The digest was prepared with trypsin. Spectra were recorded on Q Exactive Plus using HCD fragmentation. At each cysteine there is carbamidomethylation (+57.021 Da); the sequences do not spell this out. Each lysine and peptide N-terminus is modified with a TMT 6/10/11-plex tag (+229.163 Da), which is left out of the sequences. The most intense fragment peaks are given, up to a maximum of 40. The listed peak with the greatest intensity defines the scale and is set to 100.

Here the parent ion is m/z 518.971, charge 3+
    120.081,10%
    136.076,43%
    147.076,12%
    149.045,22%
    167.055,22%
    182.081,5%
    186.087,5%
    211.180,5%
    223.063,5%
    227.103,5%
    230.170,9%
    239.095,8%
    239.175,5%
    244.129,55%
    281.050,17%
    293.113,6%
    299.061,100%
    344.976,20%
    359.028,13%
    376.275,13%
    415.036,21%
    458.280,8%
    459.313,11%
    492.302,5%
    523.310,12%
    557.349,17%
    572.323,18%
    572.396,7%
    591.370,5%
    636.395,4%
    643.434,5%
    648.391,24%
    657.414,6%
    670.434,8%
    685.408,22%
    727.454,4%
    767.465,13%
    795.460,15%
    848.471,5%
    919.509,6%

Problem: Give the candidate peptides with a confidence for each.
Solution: LDNIYALM(ox)K (99%)

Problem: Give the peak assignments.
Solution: [(376.275, "y1"), (523.310, "y2"), (636.395, "y3"), (458.280, "b2"), (572.323, "b3"), (685.408, "b4"), (848.471, "b5"), (919.509, "b6"), (459.313, "y2-CH4SO"), (572.396, "y3-CH4SO"), (643.434, "y4-CH4SO"), (657.414, "a4"), (136.076, "immonium Y"), (230.170, "whole tag")]